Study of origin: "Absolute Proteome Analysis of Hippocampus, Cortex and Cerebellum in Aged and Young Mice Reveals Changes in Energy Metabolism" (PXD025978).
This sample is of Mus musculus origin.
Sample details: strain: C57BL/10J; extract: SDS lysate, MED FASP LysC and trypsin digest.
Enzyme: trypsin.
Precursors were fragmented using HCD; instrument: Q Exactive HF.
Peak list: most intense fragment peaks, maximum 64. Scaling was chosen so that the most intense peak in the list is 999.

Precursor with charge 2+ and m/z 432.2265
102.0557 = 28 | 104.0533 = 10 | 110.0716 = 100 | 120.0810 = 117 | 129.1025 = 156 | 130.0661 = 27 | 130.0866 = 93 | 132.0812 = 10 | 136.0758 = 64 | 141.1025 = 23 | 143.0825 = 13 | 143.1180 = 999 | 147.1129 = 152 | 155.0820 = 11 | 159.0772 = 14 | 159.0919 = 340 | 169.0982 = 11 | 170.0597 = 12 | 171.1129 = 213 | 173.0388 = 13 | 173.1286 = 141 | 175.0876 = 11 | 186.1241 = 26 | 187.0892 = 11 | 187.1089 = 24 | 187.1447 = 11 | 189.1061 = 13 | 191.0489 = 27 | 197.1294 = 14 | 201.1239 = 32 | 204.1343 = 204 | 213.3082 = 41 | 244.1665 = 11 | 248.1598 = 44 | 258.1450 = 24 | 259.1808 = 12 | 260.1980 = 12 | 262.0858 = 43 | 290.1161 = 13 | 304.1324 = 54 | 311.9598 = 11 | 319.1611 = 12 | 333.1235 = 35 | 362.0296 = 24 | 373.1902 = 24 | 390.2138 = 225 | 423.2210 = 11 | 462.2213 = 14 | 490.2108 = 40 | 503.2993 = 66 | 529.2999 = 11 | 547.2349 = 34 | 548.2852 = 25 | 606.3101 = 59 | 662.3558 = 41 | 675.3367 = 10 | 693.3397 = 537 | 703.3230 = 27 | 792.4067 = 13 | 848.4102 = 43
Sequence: AVSCLWGK - secure
Molecular formula: C39H62N10O10S
Theoretical neutral mass: 862.4371 Da
Bond coverage: 7 of 7
Measured neutral mass: 862.438 Da
Residues the ladder does not order: none
Fragment matches: 129.1025 is y1-H2O | 130.0866 is y1-NH3 | 143.1180 is a2 | 147.1129 is y1 | 159.0919 is Imm-W | 171.1129 is b2 | 173.0388 is int SC-H2O | 186.1241 is y2-H2O | 187.1089 is y2-NH3 | 191.0489 is int SC | 204.1343 is y2 | 258.1450 is b3 | 290.1161 is int VSC | 304.1324 is int SCL | 373.1902 is y3-NH3 | 390.2138 is y3 | 423.2210 is p-H2O 2+ | 490.2108 is int SCLW | 503.2993 is y4 | 606.3101 is y5 | 693.3397 is y6 | 792.4067 is y7